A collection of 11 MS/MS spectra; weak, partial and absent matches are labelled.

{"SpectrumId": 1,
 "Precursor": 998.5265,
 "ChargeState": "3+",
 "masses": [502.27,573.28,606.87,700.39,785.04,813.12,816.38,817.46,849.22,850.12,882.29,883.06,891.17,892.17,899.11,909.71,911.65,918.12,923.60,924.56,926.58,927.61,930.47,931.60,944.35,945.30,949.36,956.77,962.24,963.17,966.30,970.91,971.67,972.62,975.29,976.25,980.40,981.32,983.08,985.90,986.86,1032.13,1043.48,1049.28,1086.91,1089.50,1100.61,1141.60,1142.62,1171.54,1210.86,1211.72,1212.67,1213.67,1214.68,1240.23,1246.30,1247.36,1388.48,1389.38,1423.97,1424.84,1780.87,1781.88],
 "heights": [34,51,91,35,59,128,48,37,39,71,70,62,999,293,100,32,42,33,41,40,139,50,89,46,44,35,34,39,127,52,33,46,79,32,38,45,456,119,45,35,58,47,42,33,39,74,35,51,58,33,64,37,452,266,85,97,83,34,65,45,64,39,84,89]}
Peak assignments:
mz,ion
502.27,y5
573.28,y6 +A
816.38,y8 +GW
930.47,y9 +N
1043.48,y10 +L
1171.54,y11 +Q
1780.87,y17
891.17,y17++
926.58,y18++ +A
962.24,y19++ +A
1142.62,y22++ +ITF
923.60,b9
1141.60,b11 +FA
1212.67,b12 +A
606.87,b12++
911.65,b18++
1032.13,b20++ +QL
1210.86,b23++ +NGW
1246.30,b24++ +A
1388.48,b27++ +GNI
1423.97,b28++ +A
931.60,y9 iso1
1213.67,b12 iso1
1781.88,y17 iso1
Plausible peptides:
- IDRPAGVITFAAPPSAEQQLNGWAGNIAK selected as M+1 (confidence 0.90)
Mods: none
Molecular formula: C134H210N38O40
Matched intensity: 53%
Backbone bonds with an ion: 13 of 28
From protein: PCI domain-containing protein (CHLRE_14g632775v5, A0A2K3CYU3)
Residues: 440-468

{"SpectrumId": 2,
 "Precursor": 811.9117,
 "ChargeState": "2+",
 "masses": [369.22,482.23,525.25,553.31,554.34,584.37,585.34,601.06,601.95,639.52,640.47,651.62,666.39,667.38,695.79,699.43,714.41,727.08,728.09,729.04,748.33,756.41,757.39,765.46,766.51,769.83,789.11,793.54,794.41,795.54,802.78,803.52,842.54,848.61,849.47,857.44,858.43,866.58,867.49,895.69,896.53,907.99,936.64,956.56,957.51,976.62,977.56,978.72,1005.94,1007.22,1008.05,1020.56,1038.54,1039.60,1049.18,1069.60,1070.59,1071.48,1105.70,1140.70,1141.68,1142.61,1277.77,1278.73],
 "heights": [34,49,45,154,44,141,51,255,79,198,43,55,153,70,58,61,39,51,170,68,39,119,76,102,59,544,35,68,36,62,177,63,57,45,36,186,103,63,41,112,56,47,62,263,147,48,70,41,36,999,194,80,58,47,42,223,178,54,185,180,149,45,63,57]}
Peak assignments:
mz,ion
369.22,y3 +PPR
584.37,y6 +ASG
699.43,y7 +D
756.41,y8 +G
857.44,y9 +T
956.56,y10 +V
1069.60,y11 +I
1140.70,y12 +A
1277.77,y13 +H
639.52,y13++
482.23,b4
553.31,b5 +A
666.39,b6 +I
765.46,b7 +V
866.58,b8 +T
1038.54,b10 +GD
848.61,b8-H2O
1020.56,b10-H2O
525.25,a5
802.78,p-H2O++
554.34,b5 iso1
585.34,y6 iso1
667.38,b6 iso1
757.39,y8 iso1
766.51,b7 iso1
858.43,y9 iso1
867.49,b8 iso1
957.51,y10 iso1
1039.60,b10 iso1
1070.59,y11 iso1
1141.68,y12 iso1
1278.73,y13 iso1
Plausible peptides:
- C(cam)AIHAIVTGDASGPPR selected as M+1 (confidence 0.99)
Mods: carbamidomethylation on C1
Molecular formula: C68H112N22O22S
Matched intensity: 48%
Backbone bonds with an ion: 9 of 15
From protein: Glycoside-hydrolase family GH114 TIM-barrel domain-containing protein (CHLRE_06g307650v5, A0A2K3DRG0)
Residues: 75-90

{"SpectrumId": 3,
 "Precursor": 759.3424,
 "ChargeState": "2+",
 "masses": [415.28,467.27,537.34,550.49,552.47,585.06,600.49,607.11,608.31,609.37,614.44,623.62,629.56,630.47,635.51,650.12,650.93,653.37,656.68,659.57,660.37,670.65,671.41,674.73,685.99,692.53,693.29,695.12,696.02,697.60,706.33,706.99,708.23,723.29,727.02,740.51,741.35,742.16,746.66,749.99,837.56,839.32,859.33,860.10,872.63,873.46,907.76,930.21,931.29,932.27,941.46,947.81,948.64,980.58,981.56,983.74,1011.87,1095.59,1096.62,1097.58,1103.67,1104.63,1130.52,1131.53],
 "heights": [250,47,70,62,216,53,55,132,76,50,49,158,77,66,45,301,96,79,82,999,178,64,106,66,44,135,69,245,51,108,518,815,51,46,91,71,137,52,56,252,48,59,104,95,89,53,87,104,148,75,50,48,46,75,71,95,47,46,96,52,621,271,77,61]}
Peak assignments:
mz,ion
671.41,y6
659.57,y12++
695.12,y13++ +A
1130.52,b11
650.12,b13++ +PA
706.33,b14++ +L
653.37,y6-H2O
740.51,y7-H2O
741.35,b8-H2O
749.99,p-H2O++
742.16,b8-H2O iso1
Plausible peptides:
- GAAPAM(ox)DESHFPALS selected as M+1 (confidence 0.99)
Mods: oxidation on M6
Molecular formula: C65H97N17O23S
Matched intensity: 33%
Backbone bonds with an ion: 6 of 14
From protein: Hyaluronan/mRNA-binding protein domain-containing protein (CHLRE_09g393358v5, A8J087)
Residues: 347-361

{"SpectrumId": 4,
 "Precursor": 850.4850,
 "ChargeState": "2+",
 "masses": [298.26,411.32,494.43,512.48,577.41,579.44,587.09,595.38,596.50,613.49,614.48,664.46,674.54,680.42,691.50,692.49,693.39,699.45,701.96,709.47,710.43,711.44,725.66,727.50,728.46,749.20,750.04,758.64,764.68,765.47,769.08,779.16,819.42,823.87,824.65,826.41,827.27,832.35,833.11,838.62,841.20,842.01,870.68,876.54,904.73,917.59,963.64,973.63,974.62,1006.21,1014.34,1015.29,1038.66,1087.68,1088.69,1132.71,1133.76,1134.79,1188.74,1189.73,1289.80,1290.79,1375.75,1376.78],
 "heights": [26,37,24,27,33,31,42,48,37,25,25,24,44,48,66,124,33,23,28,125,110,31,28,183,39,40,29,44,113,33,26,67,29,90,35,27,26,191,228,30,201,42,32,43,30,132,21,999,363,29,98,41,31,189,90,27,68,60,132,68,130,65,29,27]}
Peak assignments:
mz,ion
579.44,y5
680.42,y6 +T
876.54,y8 +PV
973.63,y9 +P
1087.68,y10 +N
1188.74,y11 +T
1289.80,y12 +T
701.96,y13++ +L
758.64,y14++ +L
298.26,b3 +LAL
411.32,b4 +L
512.48,b5 +T
613.49,b6 +T
727.50,b7 +N
494.43,b5-H2O
709.47,b7-H2O
699.45,a7
728.46,b7 iso1
974.62,y9 iso1
1088.69,y10 iso1
1189.73,y11 iso1
1290.79,y12 iso1
Plausible peptides:
- LALLTTNPPVTFTSPK (confidence 0.99)
Mods: none
Molecular formula: C79H130N18O23
Matched intensity: 53%
Backbone bonds with an ion: 9 of 15
From protein: Pherophorin domain-containing protein (CHLRE_14g609850v5, A0A2K3CX54)
Residues: 111-126

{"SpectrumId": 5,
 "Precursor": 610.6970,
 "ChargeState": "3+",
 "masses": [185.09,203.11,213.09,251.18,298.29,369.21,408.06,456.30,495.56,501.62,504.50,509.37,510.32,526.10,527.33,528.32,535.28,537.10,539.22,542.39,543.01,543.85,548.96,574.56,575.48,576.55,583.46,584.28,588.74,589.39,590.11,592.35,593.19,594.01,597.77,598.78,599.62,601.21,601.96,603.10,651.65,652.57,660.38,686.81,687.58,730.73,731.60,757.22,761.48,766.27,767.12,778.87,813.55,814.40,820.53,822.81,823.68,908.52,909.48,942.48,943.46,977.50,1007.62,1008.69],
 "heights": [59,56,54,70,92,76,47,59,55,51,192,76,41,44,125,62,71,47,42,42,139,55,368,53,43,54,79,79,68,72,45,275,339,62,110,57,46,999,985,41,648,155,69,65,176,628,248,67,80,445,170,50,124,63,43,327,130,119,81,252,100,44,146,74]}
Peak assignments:
mz,ion
651.65,y14++
686.81,y15++ +A
730.73,y16++ +S
766.27,y17++ +A
822.81,y18++ +L
548.96,y18+++
185.09,b2 +AL
298.29,b3 +L
369.21,b4 +A
456.30,b5 +S
527.33,b6 +A
593.19,y7-H2O
813.55,y18-H2O++
509.37,b6-H2O
594.01,y7-H2O iso1
Plausible peptides:
- ALLASAPPASLKPPAAPGAK selected as M+2 (confidence 0.85)
Mods: none
Molecular formula: C84H142N22O23
Matched intensity: 36%
Backbone bonds with an ion: 5 of 19
From protein: Uncharacterized protein (CHLRE_06g278203v5, A0A2K3DP46)
Residues: 846-865

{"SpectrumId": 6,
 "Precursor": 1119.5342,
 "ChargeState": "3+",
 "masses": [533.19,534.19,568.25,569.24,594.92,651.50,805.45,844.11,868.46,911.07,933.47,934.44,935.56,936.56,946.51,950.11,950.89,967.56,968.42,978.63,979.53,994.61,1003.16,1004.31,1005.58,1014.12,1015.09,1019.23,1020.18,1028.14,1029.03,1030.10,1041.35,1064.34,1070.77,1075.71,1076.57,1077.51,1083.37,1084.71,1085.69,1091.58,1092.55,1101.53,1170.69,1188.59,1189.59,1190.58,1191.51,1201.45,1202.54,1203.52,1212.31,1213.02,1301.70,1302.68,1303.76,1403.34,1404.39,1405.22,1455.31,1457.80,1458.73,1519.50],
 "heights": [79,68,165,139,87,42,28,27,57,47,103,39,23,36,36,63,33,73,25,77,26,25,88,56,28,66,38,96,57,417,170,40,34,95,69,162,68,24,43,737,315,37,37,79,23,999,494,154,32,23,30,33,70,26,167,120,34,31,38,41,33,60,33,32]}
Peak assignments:
mz,ion
805.45,y9
933.47,y11 +GA
1091.58,y13 +SA
1188.59,y14 +P
594.92,y14++
1301.70,y15 +I
1457.80,y17 +GV
1201.45,b11
950.11,b17++
978.63,b18++ +G
1028.14,b19++ +V
1084.71,b20++ +I
1455.31,b29++
1170.69,y14-H2O
1075.71,b20-H2O++
1003.16,y31-H2O+++ or y31-NH3+++
934.44,y11 iso1
1189.59,y14 iso1
1302.68,y15 iso1
1458.73,y17 iso1
Plausible peptides:
- AYPADSVSHIC(cam)SGDQFYGVIPSAGASAVTGATAK selected as M+1 (confidence 0.90)
Mods: carbamidomethylation on C11
Molecular formula: C146H223N39O50S
Matched intensity: 58%
Backbone bonds with an ion: 9 of 33
From protein: Pherophorin domain-containing protein (CHLRE_14g612633v5, A0A2K3CXE4)

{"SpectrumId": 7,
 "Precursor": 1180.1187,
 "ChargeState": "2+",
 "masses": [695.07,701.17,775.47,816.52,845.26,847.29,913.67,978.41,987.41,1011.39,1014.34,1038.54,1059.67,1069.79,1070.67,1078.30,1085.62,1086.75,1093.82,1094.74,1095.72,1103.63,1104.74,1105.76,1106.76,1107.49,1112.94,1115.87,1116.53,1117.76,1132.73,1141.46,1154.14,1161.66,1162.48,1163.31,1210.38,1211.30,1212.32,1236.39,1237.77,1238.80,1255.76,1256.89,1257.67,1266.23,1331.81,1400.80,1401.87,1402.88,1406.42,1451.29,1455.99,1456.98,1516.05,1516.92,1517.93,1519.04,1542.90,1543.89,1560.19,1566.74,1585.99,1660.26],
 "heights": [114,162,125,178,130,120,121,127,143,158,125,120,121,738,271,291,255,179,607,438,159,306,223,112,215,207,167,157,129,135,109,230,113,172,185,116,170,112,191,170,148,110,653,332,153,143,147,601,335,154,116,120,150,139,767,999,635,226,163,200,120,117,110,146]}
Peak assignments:
mz,ion
816.52,y7
1059.67,y9 +KD
1255.76,y11 +PV
1455.99,y13 +SL
775.47,b6
1103.63,b9 +QSL
1542.90,b13
1237.77,y11-H2O
1085.62,b9-H2O
1086.75,b9-H2O iso1
1104.74,b9 iso1
1238.80,y11-H2O iso1
1256.89,y11 iso1
1456.98,y13 iso1
Plausible peptides:
- FHTFLEQSLPVKDHYLAQGK selected as M+1 (confidence 0.99)
Mods: none
Molecular formula: C110H164N28O30
Matched intensity: 21%
Backbone bonds with an ion: 5 of 19
From protein: adenylate kinase (CHLRE_01g029750v5, A0A2K3E6L7)
Residues: 1284-1303

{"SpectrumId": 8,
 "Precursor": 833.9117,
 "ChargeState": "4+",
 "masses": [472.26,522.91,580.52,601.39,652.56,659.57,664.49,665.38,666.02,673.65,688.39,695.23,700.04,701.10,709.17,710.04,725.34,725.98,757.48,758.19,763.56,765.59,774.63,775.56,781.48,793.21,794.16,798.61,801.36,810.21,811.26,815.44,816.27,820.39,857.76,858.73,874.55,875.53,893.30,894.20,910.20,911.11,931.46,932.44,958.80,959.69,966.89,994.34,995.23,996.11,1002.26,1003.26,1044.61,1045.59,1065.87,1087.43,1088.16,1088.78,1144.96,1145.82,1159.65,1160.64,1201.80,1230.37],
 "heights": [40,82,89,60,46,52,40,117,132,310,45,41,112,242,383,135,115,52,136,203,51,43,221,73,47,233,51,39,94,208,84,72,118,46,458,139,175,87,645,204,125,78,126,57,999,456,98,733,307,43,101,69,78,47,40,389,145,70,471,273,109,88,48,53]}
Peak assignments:
mz,ion
665.38,y12++
701.10,y13++ +A
793.21,y15++ +AL
857.76,y16++ +E
893.30,y17++ +A
958.80,y18++ +M
994.34,y19++ +A
1087.43,y20++ +W
725.34,y20+++
1144.96,y21++ +D
472.26,b4
601.39,b5 +E
688.39,b6 +S
931.46,b9 +GEG
1044.61,b10 +L
522.91,b10++
1159.65,b11 +D
580.52,b11++
673.65,b12++ +W
709.17,b13++ +A
774.63,b14++ +M
810.21,b15++ +A
910.20,b17++ +EA
966.89,b18++ +L
1002.26,b19++ +A
757.48,y14++ or y21-H2O+++
874.55,b16++ or b8
932.44,b9 iso1
1045.59,b10 iso1
1160.64,b11 iso1
Plausible peptides:
- RAMIESGEGLDWAMAEALAFATLVSEGNHVR selected as M+1 (confidence 0.85)
- RAMIESGEGLDWAMAEALAFATLVSEGN(deam)HVR (confidence 0.10)
Either deamidation, or the instrument picked a heavier isotope.
Mods: none
Molecular formula: C144H227N41O46S2
Matched intensity: 66%
Backbone bonds with an ion: 14 of 30
From protein: 2-oxoglutarate dehydrogenase, mitochondrial (CHLRE_12g537200v5, A0A2K3D581)
Residues: 635-665

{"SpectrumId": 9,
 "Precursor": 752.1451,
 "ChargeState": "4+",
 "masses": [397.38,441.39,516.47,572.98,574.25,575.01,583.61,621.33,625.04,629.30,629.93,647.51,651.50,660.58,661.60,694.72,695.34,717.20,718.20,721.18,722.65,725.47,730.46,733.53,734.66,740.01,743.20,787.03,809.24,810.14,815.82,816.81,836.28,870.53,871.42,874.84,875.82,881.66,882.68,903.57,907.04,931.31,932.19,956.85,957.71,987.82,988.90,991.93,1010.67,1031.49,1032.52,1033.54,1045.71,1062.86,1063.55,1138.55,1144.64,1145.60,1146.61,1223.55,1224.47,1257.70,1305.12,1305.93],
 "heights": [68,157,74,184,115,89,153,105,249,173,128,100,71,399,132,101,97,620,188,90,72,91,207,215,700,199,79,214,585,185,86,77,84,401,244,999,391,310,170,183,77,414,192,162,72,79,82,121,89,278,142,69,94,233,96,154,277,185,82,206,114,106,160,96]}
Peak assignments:
mz,ion
647.51,y5
881.66,y7 +PH
441.39,y7++
1010.67,y8 +E
625.04,y10++ +TH
660.58,y11++ +A
717.20,y12++ +L
809.24,y14++ +LA
874.84,y15++ +M
583.61,y15+++
931.31,y16++ +I
621.33,y16+++
987.82,y17++ +L
721.18,y19+++ +AD
1138.55,y20++ +D
1223.55,y22++ +GL
1305.12,y23++ +Y
870.53,y23+++
903.57,y24+++ +V
956.85,y25+++ +C(cam)
397.38,b3 +HC(cam)V
730.46,b6 +YGL
1031.49,b9 +DAD
516.47,b9++
1144.64,b10 +L
572.98,b10++
1257.70,b11 +I
1062.86,b19++
787.03,b14++ or b21+++
882.68,y7 iso1
1032.52,b9 iso1
1145.60,b10 iso1
Plausible peptides:
- HC(cam)VYGLDADLIMLALATHEPHFVILR selected as M+1 (confidence 0.99)
Mods: carbamidomethylation on C2
Molecular formula: C137H214N36O36S2
Matched intensity: 63%
Backbone bonds with an ion: 16 of 25
From protein: Uncharacterized protein (CHLRE_16g679900v5, A0A2K3CV53)
Residues: 227-252

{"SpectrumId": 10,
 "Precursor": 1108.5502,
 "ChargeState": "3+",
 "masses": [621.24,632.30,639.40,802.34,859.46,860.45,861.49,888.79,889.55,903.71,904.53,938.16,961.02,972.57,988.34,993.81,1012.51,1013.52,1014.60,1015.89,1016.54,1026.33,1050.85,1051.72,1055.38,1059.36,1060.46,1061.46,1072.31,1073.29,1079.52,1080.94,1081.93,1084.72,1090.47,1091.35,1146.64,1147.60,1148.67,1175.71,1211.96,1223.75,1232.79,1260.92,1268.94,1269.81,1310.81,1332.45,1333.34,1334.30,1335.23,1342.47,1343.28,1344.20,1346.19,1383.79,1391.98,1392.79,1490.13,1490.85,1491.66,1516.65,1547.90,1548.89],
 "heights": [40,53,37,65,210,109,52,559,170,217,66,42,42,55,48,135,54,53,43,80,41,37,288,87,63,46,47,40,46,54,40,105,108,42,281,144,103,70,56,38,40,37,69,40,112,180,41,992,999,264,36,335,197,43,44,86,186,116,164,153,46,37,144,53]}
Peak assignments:
mz,ion
632.30,y5
802.34,y7 +GL
859.46,y8 +G
972.57,y9 +I
1146.64,y11 +SS
903.71,y17++
961.02,y18++ +D
1268.94,y23++
1342.47,y24++ +F
1391.98,y25++ +V
1490.13,y27++ +PV
993.81,y27+++
639.40,b6
1516.65,b13
1175.71,b21++
1333.34,y24-H2O++
621.24,b6-H2O
860.45,y8 iso1
1147.60,y11 iso1
Plausible peptides:
- EVDPVVFNMLQEDPGKVDYSSIGGLSEQIR selected as M+2 (confidence 0.70)
- EVDPVVFNMLQ(deam)EDPGKVDYSSIGGLSEQIR selected as M+1 (confidence 0.15)
Either deamidation, or the instrument picked a heavier isotope.
From protein: AAA+ ATPase domain-containing protein (CHLRE_17g710150v5, A8IR41)
Residues: 117-146

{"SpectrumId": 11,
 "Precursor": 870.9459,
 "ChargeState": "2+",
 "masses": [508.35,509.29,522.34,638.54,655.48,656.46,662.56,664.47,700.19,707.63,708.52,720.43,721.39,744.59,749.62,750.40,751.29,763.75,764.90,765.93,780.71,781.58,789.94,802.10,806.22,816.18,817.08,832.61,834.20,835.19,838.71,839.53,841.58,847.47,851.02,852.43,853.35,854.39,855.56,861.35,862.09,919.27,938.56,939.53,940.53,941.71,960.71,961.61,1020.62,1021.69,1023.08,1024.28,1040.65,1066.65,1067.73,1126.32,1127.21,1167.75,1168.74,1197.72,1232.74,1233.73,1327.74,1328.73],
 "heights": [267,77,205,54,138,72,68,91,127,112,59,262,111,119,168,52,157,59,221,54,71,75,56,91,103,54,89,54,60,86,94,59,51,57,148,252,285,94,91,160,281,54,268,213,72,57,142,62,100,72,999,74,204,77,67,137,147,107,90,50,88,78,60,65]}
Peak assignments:
mz,ion
508.35,y4
720.43,y6 +PD
938.56,y8 +AF
1066.65,y9 +K
1167.75,y10 +T
1327.74,y11 +C(cam)
664.47,y11++
700.19,y12++ +A
749.62,y13++ +V
806.22,y14++ +I
1020.62,b9
1232.74,b11 +PD
861.35,p-H2O++
509.29,y4 iso1
721.39,y6 iso1
1021.69,b9 iso1
1168.74,y10 iso1
1233.73,b11 iso1
Plausible peptides:
- EIVAC(cam)TKAFPDAYVR selected as M+1 (confidence 0.99)
Mods: carbamidomethylation on C5
Molecular formula: C78H122N20O23S
Matched intensity: 29%
Backbone bonds with an ion: 9 of 14

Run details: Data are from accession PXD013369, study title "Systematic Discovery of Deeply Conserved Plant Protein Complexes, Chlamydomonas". Sample from Chlamydomonas reinhardtii. Enzymatic digestion was performed using trypsin. Fragment tolerance: 0.5 m/z.